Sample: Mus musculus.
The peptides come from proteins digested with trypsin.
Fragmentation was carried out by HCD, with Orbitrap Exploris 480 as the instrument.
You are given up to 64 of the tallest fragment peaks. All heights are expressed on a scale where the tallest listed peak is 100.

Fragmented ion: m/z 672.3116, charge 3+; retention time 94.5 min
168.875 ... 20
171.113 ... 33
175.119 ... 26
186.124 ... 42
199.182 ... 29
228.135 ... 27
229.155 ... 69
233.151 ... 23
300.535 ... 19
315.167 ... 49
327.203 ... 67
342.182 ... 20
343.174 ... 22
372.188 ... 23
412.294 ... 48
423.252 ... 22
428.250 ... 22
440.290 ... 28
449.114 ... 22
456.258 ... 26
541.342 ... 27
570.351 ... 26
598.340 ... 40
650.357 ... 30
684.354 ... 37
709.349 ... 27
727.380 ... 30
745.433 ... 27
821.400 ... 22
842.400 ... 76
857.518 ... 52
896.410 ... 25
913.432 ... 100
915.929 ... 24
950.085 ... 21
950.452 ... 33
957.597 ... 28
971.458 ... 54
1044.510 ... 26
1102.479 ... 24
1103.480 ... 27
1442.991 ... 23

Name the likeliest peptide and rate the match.
#1 RGEIIDNDMEDEFYLR	secure

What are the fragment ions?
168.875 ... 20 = ?
171.113 ... 33 = ?
175.119 ... 26 = y1+
186.124 ... 42 = ?
199.182 ... 29 = ?
228.135 ... 27 = ?
229.155 ... 69 = ?
233.151 ... 23 = ?
300.535 ... 19 = ?
315.167 ... 49 = ?
327.203 ... 67 = ?
342.182 ... 20 = ?
343.174 ... 22 = b3+
372.188 ... 23 = ?
412.294 ... 48 = ?
423.252 ... 22 = ?
428.250 ... 22 = ?
440.290 ... 28 = ?
449.114 ... 22 = ?
456.258 ... 26 = b4+
541.342 ... 27 = ?
570.351 ... 26 = ?
598.340 ... 40 = y4+
650.357 ... 30 = ?
684.354 ... 37 = b6+
709.349 ... 27 = ?
727.380 ... 30 = y5+
745.433 ... 27 = ?
821.400 ... 22 = ?
842.400 ... 76 = y6+
857.518 ... 52 = ?
896.410 ... 25 = b8-NH3+
913.432 ... 100 = b8+
915.929 ... 24 = ?
950.085 ... 21 = ?
950.452 ... 33 = ?
957.597 ... 28 = ?
971.458 ... 54 = y7+
1044.510 ... 26 = ?
1102.479 ... 24 = y8+
1103.480 ... 27 = y8+ isotope
1442.991 ... 23 = ?

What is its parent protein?
Beta-catenin-like protein 1 (Ctnnbl1, Q9CWL8), residues 469 to 484.

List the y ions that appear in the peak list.
y1, y4, y5, y6, y7 and y8.

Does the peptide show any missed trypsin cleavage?
No cut occurred after R1, so the count is 1.